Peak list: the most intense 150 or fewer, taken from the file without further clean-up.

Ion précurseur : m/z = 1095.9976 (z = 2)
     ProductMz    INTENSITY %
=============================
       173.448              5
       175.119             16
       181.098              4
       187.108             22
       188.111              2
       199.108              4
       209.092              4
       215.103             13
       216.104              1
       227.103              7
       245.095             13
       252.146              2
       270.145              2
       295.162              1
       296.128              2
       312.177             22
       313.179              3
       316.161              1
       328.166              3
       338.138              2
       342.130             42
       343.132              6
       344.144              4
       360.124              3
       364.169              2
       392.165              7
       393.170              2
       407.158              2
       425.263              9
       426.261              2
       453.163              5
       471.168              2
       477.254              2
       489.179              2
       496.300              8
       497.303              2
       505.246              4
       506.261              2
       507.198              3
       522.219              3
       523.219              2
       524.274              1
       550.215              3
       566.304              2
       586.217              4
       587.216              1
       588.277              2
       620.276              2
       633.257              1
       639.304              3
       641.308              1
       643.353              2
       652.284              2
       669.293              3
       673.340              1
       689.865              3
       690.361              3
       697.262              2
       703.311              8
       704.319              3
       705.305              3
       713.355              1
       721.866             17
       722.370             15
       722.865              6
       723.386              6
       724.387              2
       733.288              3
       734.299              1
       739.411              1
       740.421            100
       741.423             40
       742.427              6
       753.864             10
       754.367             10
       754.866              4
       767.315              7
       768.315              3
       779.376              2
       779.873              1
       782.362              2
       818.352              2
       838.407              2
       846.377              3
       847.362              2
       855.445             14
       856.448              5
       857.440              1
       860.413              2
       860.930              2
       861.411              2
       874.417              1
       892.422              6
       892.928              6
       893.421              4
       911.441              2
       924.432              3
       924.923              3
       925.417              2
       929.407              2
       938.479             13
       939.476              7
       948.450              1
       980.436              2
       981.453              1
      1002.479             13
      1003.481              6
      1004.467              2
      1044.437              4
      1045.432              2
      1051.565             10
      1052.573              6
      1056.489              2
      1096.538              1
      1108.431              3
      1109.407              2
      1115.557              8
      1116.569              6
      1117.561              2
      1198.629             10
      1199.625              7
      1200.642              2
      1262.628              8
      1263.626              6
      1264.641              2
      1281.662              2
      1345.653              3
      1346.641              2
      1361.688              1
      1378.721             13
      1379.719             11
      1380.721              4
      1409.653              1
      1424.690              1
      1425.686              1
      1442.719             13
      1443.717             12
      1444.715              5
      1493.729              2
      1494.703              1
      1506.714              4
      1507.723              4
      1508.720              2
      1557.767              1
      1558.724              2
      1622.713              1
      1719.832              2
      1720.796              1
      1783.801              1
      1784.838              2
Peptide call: DVEPEDPM[+15.9949]FLM[+15.9949]DPFAIHR
Confidence: very high
Other possibilities: none
Modifications: oxidation on M8 and oxidation on M11
Chemical formula: C97H143N23O31S2
Theoretical neutral mass: 2189.9762 Da
Explained intensity: 74%
Bond coverage: 13 of 17
Residues whose order the peaks leave open: D1-V2, P4-D6, P13-F14
Fragment matches: 175.119: y1, 312.177: y2, 425.263: y3, 496.300: y4, 740.421: y6, 855.445: y7, 1002.479: y8, 1115.557: y9, 1262.628: y10, 1409.653: y11, 1506.714: y12, 753.864: y12++, 924.432: y15++, 215.103: b2, 344.144: b3, 723.386: y6-NH3, 838.407: y7-NH3, 938.479: y8-CH4SO, 1051.565: y9-CH4SO, 1198.629: y10-CH4SO, 1442.719: y12-CH4SO, 721.866: y12-CH4SO++, 892.422: y15-CH4SO++, 980.436: y16-NH3++, 187.108: a2, 199.108: int(EP-CO), 209.092: int(EP-H2O), 227.103: int(EP), 245.095: int(PM[+15.9949]), 342.130: int(PED), 360.124: int(DPM[+15.9949]), 392.165: int(PM[+15.9949]F), 471.168: int(EPED), 505.246: int(PM[+15.9949]FL), 523.219: int(FLM[+15.9949]D), 566.304: int(PFAIH), 586.217: int(PEDPM[+15.9949]), 652.284: int(PM[+15.9949]FLM[+15.9949]), 733.288: int(PEDPM[+15.9949]F), 188.111: a2 iso1, 216.104: b2 iso1, 313.179: y2 iso1, 343.132: int(PED) iso1, 393.170: int(PM[+15.9949]F) iso1, 497.303: y4 iso1, 587.216: int(PEDPM[+15.9949]) iso1, 722.370: y12-CH4SO++ iso1, 722.865: y12-CH4SO++ iso2, 724.387: y6-NH3 iso1, 741.423: y6 iso1, 742.427: y6 iso2, 754.367: y12++ iso1, 754.866: y12++ iso2, 856.448: y7 iso1, 892.928: y15-CH4SO++ iso1, 939.476: y8-CH4SO iso1, 1003.481: y8 iso1, 1052.573: y9-CH4SO iso1, 1116.569: y9 iso1, 1199.625: y10-CH4SO iso1, 1263.626: y10 iso1, 1443.717: y12-CH4SO iso1, 1444.715: y12-CH4SO iso2, 1507.723: y12 iso1, 1508.720: y12 iso2

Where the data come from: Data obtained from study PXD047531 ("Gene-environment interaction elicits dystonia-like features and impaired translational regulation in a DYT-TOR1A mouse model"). The sample analysed here came from Mus musculus. Recorded for this sample: material: cerebral cortex; treatment: naive (no nerve injury); fraction: 5. The protease used was trypsin. Run on Orbitrap Fusion, fragmented with HCD.